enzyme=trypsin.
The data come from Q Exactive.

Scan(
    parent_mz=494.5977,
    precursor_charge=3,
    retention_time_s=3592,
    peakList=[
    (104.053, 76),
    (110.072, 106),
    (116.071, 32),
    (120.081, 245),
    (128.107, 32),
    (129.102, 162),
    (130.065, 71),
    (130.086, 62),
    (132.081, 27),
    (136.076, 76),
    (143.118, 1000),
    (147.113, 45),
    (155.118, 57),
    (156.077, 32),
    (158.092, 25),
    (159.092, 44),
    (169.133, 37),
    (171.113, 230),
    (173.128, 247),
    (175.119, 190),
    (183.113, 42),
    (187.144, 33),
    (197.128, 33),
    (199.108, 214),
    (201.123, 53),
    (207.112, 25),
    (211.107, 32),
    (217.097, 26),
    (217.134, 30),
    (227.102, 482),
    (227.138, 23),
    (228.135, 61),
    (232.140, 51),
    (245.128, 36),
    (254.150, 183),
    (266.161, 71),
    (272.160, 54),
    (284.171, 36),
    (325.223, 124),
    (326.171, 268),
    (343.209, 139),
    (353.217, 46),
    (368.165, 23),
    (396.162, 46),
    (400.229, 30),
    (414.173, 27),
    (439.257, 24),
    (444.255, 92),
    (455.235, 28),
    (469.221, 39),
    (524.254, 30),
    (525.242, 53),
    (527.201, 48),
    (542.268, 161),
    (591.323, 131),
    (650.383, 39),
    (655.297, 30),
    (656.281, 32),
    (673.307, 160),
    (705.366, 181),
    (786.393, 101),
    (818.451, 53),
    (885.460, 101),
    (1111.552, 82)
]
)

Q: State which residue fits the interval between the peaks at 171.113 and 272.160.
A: The two peaks differ by 101.047; this matches threonine (T), residue mass 101.048.

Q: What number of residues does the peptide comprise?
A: Number of residues: 14.

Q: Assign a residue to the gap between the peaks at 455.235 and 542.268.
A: The residue matching the gap of 87.033 is serine (S), residue mass 87.032.

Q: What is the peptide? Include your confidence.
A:
1. GLTVPEVLMSGNHK (prob. 99%)

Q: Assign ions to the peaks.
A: a2 143.118, PE internal 227.102, VPE internal 326.171, TV-CO internal 173.128, b2 171.113, PE-CO internal 199.108, b3-H2O 254.150, y1-H2O 129.102, y5 542.268, y6 673.307, Imm-H 110.072, y7 786.393, y8 885.460, y10 1111.552, Imm-M 104.053, y2-H2O 266.161, y1-NH3 130.086, b3 272.160, TV internal 201.123, y5-NH3 525.242, b4-H2O 353.217, SGNH internal 396.162, y1 147.113, TV-H2O internal 183.113, VP-CO internal 169.133, y2 284.171, VP internal 197.128, y6-NH3 656.281, y5-H2O 524.254, y6-H2O 655.297, y4 455.235, PEVL internal 439.257
Apparently also in the isolation window: GILNFTPAR (2+), giving y1 175.119, y3 343.209, y4 444.255, y5 591.323, y6 705.366, y7 818.451